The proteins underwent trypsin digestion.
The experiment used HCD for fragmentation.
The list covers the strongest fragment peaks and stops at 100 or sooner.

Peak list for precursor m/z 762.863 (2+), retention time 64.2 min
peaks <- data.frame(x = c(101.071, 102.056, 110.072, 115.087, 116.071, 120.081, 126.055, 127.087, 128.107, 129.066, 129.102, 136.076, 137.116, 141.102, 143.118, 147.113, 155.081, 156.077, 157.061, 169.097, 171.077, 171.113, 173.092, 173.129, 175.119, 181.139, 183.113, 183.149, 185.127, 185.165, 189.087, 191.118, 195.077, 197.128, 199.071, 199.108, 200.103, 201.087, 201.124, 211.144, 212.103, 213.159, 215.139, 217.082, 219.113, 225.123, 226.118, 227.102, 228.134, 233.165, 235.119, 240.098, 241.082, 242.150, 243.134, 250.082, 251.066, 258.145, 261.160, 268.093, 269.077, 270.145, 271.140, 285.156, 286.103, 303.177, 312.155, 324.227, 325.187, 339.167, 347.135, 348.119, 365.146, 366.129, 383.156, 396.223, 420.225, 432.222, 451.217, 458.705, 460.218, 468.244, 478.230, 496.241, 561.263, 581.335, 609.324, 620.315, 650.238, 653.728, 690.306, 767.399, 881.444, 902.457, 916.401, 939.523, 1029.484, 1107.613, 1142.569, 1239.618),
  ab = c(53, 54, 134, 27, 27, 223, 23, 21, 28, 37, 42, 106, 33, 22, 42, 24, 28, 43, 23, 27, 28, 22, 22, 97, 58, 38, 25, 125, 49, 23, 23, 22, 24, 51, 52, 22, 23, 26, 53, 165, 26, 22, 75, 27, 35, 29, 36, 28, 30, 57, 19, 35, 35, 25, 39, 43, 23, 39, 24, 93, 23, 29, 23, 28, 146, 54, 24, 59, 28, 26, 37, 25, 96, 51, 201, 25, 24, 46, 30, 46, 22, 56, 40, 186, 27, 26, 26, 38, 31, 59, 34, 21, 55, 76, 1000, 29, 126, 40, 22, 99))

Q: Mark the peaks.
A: 175.119 is y1; 303.177 is y2; 432.222 is y3; 561.263 is y4; 690.306 is y5; 916.401 is y7; 458.705 is y7++; 1029.484 is y8; 1142.569 is y9; 1239.618 is y10; 620.315 is y10++; 286.103 is b2; 383.156 is b3; 496.241 is b4; 609.324 is b5; 268.093 is b2-H2O; 269.077 is b2-NH3; 365.146 is b3-H2O; 366.129 is b3-NH3; 478.230 is b4-H2O; 468.244 is a4; 183.149 is PL-CO internal; 199.108 is PE-CO internal; 211.144 is PL internal; 212.103 is NP internal; 227.102 is PE internal; 324.227 is PLL internal; 325.187 is NPL internal; 101.071 is Q immonium; 102.056 is E immonium

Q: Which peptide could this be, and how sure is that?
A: (+42.01)-ENPLLPEEEEQR (secure, 99%)